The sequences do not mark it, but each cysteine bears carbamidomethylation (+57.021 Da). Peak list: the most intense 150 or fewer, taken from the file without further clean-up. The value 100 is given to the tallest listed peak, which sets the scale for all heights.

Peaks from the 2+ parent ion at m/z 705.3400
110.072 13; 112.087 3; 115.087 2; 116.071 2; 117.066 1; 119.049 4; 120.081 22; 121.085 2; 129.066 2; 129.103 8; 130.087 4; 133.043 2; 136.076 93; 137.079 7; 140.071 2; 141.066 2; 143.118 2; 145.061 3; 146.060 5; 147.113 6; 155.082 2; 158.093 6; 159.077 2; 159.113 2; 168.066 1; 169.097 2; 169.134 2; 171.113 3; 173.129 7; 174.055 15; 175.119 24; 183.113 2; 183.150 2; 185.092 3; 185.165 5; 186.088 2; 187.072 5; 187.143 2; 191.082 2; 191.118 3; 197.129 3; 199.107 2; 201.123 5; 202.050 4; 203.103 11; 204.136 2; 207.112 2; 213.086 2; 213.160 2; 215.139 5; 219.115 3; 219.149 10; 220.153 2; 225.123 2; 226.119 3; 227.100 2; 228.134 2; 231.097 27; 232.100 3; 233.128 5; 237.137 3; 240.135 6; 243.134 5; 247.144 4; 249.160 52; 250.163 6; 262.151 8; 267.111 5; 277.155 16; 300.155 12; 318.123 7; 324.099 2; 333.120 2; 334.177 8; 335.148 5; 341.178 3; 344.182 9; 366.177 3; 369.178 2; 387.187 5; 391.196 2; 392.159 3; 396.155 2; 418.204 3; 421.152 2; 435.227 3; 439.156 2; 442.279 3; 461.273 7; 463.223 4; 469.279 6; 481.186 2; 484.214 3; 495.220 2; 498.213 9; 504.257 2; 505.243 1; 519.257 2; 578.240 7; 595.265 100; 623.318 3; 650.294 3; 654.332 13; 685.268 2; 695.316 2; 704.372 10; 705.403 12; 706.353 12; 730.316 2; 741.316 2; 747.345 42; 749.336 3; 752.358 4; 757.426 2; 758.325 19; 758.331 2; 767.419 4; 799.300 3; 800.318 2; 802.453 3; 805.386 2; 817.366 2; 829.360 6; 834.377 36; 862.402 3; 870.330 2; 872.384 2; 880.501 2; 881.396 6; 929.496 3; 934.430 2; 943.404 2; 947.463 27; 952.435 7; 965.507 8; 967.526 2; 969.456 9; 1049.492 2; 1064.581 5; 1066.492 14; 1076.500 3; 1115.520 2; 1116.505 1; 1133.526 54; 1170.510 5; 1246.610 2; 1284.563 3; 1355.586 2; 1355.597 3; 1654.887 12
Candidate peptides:
1. YLGELSPMQESR | 0.99
PTMs: none; Calculated mass: 1408.6657 Da; Mass error: -0.2 ppm; Measured neutral mass: 1408.665 Da; Order taken from the database: none
Peak labels: y1 +R 175.119; y2 +S 262.151; y3 +E 391.196; y4 +Q 519.257; y5 +M 650.294; y6 +P 747.345; y7 +S 834.377; y8 +L 947.463; y9 +E 1076.500; y10 +G 1133.526; y11 +L 1246.610; b2 +YL 277.155; b3 +G 334.177; b4 +E 463.223; y1-NH3 158.093; y6-NH3 730.316; y10-H2O 1115.520; y10-NH3 1116.505; a2 249.160; a4 435.227; LG-CO internal 143.118; GE-CO internal 159.077; LG internal 171.113; LS-CO internal 173.129; LS-H2O internal 183.113; SP internal 185.092; GE internal 187.072; LS internal 201.123; EL-CO internal 215.139; EL-H2O internal 225.123; EL internal 243.134; LGE internal 300.155; GELS internal 387.187; immonium R-NH3 112.087; immonium Y 136.076; immonium Y 13C 137.079; a2 13C 250.163

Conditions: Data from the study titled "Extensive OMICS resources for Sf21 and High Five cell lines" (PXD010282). Species in the dataset: Spodoptera frugiperda and Trichoplusia ni. Conditions of this sample: strain: Sf21; material: cells; extract: tryptic peptides, high pH reversed-phase prefractionated; method: MaxQuant Andromeda peak list, HCD FTMS. Protein digestion was performed with trypsin. The software merged each recognised isotope cluster into one peak at charge 1.